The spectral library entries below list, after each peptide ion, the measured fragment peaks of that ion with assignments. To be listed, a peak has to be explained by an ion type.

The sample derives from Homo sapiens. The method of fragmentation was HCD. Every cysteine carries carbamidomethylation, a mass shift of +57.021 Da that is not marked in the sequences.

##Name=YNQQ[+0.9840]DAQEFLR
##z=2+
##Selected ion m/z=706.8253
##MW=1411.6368
Ion m/z      Intensity    Annotation
175.12       33           y1
243.11       13           internal NQ
261.08       25           b2-NH3
278.11       40           b2
288.20       18           y2
389.14       12           b3-NH3
406.17       15           b3
435.27       31           y3
559.26       39           y9-H2O 2+
564.31       41           y4
625.29       14           y10 2+
692.37       45           y5
763.41       60           y6
878.43       100          y7
1007.47      81           y8
1117.53      11           y9-H2O
1118.51      30           y9-NH3
1135.53      69           y9
1249.58      11           y10
Confidence in the match: 99%

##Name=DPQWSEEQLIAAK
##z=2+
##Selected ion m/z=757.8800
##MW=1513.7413
Ion m/z      Intensity    Annotation
101.07       100          immonium Q
102.05       12           immonium E
129.10       52           y1-H2O
147.11       34           y1
185.09       28           a2
200.14       11           y2-H2O
201.12       23           y2-NH3
213.09       21           b2
218.15       11           y2
289.19       40           y3
341.14       36           b3
988.52       69           y9
1174.61      46           y10
Confidence in the match: 99%

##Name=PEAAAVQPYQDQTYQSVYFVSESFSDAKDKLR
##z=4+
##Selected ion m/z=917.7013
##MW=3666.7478
Ion m/z      Intensity    Annotation
136.08       33           immonium Y
227.10       22           b2
233.13       28           internal PY-CO
261.12       14           internal PY
292.13       13           internal YQ
298.14       46           b3
369.18       27           b4
389.18       33           internal QPY
412.22       14           a5
416.30       20           y3
440.22       64           b5
480.21       13           internal TYQS
504.21       24           internal PYQD
511.29       20           a6
539.28       72           b6
632.27       20           internal PYQDQ
649.33       13           b7-H2O
667.34       100          b7
691.85       20           y12 2+
730.46       21           y6
741.39       15           y13 2+
814.92       22           y14 2+
896.45       53           y15 2+
932.52       14           y8
945.99       17           y16 2+
989.50       50           y17 2+
1001.15      41           y25 3+
1045.02      23           y18-NH3 2+
1053.53      42           y18 2+
1135.06      38           y19 2+
1166.62      18           y10
1185.59      26           y20 2+
1241.12      13           y21-NH3 2+
1307.14      23           y22 2+
1382.69      38           y12
Confidence in the match: 99%